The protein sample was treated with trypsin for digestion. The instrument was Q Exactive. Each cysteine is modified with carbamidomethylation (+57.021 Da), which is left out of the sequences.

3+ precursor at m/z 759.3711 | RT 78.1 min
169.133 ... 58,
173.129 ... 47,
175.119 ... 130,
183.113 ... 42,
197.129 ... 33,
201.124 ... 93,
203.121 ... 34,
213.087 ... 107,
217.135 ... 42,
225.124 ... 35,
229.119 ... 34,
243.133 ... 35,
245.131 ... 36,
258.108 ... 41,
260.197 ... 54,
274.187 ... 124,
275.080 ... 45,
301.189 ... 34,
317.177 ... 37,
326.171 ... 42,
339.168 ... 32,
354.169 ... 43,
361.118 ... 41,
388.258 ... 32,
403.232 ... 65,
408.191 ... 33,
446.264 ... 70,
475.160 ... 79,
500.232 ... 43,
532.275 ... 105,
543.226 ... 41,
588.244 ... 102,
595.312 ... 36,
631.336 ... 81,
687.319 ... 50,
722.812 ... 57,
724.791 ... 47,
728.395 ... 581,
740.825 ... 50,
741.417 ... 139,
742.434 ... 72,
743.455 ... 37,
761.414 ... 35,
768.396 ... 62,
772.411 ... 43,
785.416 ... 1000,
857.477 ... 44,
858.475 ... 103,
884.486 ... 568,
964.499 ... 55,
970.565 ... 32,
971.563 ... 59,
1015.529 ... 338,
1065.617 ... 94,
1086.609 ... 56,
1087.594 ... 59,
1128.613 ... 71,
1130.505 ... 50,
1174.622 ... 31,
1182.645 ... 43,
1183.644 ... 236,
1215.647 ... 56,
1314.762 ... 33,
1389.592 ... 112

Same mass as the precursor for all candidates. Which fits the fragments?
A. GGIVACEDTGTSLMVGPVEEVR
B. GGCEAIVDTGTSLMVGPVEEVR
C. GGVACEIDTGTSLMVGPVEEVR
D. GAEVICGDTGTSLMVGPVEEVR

The answer is B. For the b and y ions, the match counts are 12 for A, 15 for B, 12 for C and 13 for D.

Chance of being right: 99%
Assigned peaks:
169.133	internal PV-CO
173.129	internal SL-CO
175.119	y(1)
183.113	internal SL-H2O
197.129	internal PV
201.124	internal SL
217.135	internal LM-CO
229.119	internal VE
245.131	internal LM
274.187	y(2)
275.080	b(3)
326.171	internal PVE
361.118	internal CEA
403.232	y(3)
475.160	b(5)
532.275	y(4)
588.244	b(6)
631.336	y(5)
687.319	b(7)
728.395	y(6)
768.396	y(7)-NH3
785.416	y(7)
884.486	y(8)
1015.529	y(9)
1128.613	y(10)
1215.647	y(11)